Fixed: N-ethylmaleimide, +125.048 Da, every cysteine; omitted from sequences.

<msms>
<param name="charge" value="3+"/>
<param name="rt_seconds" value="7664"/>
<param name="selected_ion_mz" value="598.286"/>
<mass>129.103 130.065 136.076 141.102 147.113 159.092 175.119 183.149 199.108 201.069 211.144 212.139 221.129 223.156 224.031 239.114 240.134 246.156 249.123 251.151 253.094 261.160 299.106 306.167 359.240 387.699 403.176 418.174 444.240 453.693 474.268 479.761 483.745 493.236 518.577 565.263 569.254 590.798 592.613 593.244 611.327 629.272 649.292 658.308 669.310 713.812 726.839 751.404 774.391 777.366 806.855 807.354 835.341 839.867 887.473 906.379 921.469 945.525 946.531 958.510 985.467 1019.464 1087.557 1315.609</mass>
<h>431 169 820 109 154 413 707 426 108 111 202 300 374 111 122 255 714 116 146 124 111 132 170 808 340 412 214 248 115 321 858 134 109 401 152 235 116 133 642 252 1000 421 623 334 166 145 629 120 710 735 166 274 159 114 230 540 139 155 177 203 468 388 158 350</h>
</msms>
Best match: [Delta:H(2)C(2)]-VNTHCEALYHDIAR (confidence 50%)
Observed mass: 1791.836 Da
Peak labels:
175.119 → y1
246.156 → y2
359.240 → y3
474.268 → y4
611.327 → y5
306.167 → y5++
774.391 → y6
387.699 → y6++
887.473 → y7
444.240 → y7++
958.510 → y8
479.761 → y8++
1087.557 → y9
1315.609 → y10
658.308 → y10++
726.839 → y11++
777.366 → y12++
518.577 → y12+++
240.134 → b2
835.341 → b6
418.174 → b6++
906.379 → b7
453.693 → b7++
1019.464 → b8
212.139 → a2
592.613 → prec-NH3+++
239.114 → int TH
253.094 → int HD
136.076 → imm. Y

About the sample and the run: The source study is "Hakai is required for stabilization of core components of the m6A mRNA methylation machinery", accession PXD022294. The sample was prepared from Drosophila melanogaster. The sample: strain: S2R+; material: cells; genotype: control knockdown (lacZ dsRNA). Digested with trypsin. The fragmentation method was HCD, and the measurements were made on Q Exactive Plus.